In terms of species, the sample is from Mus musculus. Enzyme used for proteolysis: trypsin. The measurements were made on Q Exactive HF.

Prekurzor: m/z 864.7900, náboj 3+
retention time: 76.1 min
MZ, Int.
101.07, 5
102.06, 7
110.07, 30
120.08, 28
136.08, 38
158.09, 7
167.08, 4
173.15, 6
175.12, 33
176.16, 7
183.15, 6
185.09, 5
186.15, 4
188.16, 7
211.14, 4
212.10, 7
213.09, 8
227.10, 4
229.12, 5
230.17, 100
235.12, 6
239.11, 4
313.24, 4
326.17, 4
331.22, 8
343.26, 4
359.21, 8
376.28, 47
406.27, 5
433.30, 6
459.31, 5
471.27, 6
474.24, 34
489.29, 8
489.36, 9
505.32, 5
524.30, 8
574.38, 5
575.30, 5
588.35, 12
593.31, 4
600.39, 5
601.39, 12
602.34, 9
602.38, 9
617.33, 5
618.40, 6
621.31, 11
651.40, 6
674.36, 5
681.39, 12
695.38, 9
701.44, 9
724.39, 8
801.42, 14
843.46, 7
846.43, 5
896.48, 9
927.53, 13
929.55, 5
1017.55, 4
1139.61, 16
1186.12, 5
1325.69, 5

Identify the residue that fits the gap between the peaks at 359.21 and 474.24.
The difference is 115.03, which corresponds to aspartate (D), residue mass 115.03.

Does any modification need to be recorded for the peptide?
Yes, specifically a TMT 6/10/11-plex tag on the N-terminus, a TMT 6/10/11-plex tag on K6 and oxidation on M14.

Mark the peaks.
175.12: y1 +R
359.21: b1 +(+229.16)-E
474.24: b2 +D
621.31: b3 +F
846.43: b5 +PQ
602.34: b6++ +K(+229.16)
695.38: b7++ +W
801.42: b9++ +PD
158.09: y1-NH3
471.27: y4-CH4SO
927.53: y8-CH4SO
1139.61: y10-CH4SO
1325.69: y11-CH4SO
331.22: a1
593.31: a3
843.46: prec-CH4SO+++
326.17: internal PDL
101.07: immonium Q
102.06: immonium E
120.08: immonium F
230.17: intact tag

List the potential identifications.
1. (+229.16)-EDFPQK(+229.16)WPDLLTEM(+15.99)VNR, probability 99%

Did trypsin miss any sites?
1 (after K6).

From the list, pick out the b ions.
b1, b2, b3, b5, b6, b7 and b9.